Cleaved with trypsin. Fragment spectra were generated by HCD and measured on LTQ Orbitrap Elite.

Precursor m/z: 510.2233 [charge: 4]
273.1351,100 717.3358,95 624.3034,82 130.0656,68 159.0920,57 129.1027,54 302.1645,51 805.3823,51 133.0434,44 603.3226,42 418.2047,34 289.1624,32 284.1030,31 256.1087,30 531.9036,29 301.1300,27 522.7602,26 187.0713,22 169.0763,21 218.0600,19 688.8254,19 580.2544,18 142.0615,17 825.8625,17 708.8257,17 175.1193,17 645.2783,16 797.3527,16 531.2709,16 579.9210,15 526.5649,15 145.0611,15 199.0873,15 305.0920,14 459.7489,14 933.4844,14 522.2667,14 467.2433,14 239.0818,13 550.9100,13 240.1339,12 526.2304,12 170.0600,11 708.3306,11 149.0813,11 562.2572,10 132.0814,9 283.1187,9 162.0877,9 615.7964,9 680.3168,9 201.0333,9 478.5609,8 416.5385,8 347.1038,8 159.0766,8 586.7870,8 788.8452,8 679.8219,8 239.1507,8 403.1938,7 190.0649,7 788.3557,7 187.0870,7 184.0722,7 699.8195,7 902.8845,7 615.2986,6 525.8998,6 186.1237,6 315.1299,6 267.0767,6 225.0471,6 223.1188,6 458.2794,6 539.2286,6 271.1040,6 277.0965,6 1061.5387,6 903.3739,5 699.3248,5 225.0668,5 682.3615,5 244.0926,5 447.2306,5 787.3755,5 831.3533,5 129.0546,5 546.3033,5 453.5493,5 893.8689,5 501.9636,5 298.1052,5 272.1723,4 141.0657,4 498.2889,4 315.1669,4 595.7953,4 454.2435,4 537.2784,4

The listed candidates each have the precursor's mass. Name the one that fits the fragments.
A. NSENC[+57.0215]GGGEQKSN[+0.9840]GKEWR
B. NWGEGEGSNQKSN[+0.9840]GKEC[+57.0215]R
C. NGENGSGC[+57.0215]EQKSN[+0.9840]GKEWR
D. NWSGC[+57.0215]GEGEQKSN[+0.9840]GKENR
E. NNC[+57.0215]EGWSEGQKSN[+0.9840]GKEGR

D. Per candidate, the matched b and y ions number 6 for A, 3 for B, 2 for C, 24 for D and 5 for E.

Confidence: 0.98
Peak labels:
immonium C(cam): 133.0434
int SG: 145.0611
int GE-CO: 159.0766
immonium W: 159.0920
y1: 175.1193
int GK: 186.1237
int GE: 187.0713
int GC[+57.0215]-CO: 190.0649
int GC[+57.0215]: 218.0600
int EN: 244.0926
a2: 273.1351
b2-H2O: 283.1187
b2-NH3: 284.1030
y2: 289.1624
b2: 301.1300
y5(2+): 302.1645
int SGC[+57.0215]: 305.0920
int GEQ: 315.1299
int GKE: 315.1669
int C[+57.0215]GE: 347.1038
y7(2+): 403.1938
y11(3+): 416.5385
y3: 418.2047
y8(2+): 467.2433
y13(3+): 478.5609
y9-H2O(2+): 522.2667
y9-NH3(2+): 522.7602
y9(2+): 531.2709
y14(3+): 531.9036
y4: 546.3033
y15(3+): 550.9100
y16(3+): 579.9210
y16(3+) 13C: 580.2544
y10-H2O(2+): 586.7870
y10(2+): 595.7953
y5: 603.3226
y11-H2O(2+): 615.2986
y11-NH3(2+): 615.7964
y11(2+): 624.3034
y12-H2O(2+): 679.8219
y12-NH3(2+): 680.3168
y12(2+): 688.8254
y13-H2O(2+): 708.3306
y13-NH3(2+): 708.8257
y13(2+): 717.3358
y7-H2O: 787.3755
y7-NH3: 788.3557
y14-NH3(2+): 788.8452
y14(2+): 797.3527
y7: 805.3823
y15(2+): 825.8625
y8: 933.4844
y9: 1061.5387